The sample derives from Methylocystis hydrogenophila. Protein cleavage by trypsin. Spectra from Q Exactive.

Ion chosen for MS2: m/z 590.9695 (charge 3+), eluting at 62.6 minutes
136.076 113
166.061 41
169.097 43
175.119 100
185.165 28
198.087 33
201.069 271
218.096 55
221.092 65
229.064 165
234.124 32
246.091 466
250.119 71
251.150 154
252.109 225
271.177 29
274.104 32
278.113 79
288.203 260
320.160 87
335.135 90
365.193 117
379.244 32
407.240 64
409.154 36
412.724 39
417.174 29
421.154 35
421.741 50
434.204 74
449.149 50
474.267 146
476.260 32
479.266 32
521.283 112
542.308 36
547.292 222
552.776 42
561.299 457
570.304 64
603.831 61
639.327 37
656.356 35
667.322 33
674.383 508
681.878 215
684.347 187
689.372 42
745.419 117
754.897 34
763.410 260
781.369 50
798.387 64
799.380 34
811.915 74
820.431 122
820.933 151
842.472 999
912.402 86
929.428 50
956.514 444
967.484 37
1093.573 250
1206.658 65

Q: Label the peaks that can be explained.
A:
y1 +R	175.119
y2 +I	288.203
y4 +GE	474.267
y5 +S	561.299
y6 +L	674.383
y7 +A	745.419
y8 +P	842.472
y8^2	421.741
y9 +N	956.514
y10 +H	1093.573
y10^2	547.292
y11 +I	1206.658
y11^2	603.831
y13^2 +GV	681.878
y14^2 +Y	763.410
y15^2 +N	820.431
b2 +MN	246.091
b3 +Y	409.154
b8	929.428
y2-NH3	271.177
y14-NH3^2	754.897
y15-NH3^2	811.915
b2-NH3	229.064
b4-NH3	449.149
b8-NH3	912.402
a2	218.096
int(PA)	169.097
int(YG)	221.092
int(NY-CO)	250.119
int(IH)	251.150
int(HN)	252.109
int(SGE)	274.104
int(NY)	278.113
int(YGV)	320.160
int(NYG)	335.135
int(IHN)	365.193
int(GVIH)	407.240
int(NYGV)	434.204
Y immonium	136.076
y15^2 iso1	820.933

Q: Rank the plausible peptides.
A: MNYGVIHNPALSGEIR
Estimated probability: 0.99
Alternatives: none close

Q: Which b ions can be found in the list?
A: b2, b3 and b8.

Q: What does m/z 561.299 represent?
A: It is y5 at m/z 561.299: the last 5 residues (SGEIR), charge 1+.